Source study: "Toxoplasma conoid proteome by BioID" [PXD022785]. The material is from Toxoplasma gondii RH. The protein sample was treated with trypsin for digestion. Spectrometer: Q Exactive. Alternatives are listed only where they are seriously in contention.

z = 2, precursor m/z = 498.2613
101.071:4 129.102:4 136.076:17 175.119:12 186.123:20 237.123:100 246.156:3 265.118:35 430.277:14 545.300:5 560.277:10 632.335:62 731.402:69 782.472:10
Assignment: TYVSDAIAR
Reliability: 99%
Modified residues: none; Precursor error: -0.3 ppm; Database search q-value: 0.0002; Species: Toxoplasma gondii; Observed mass: 994.508 Da; Order not shown by the fragments: T1-Y2, A6-I7
Fragment annotation: 136.076 is immonium Y, 175.119 is y1, 237.123 is a2, 246.156 is y2, 265.118 is b2, 430.277 is y4, 545.300 is y5, 632.335 is y6, 731.402 is y7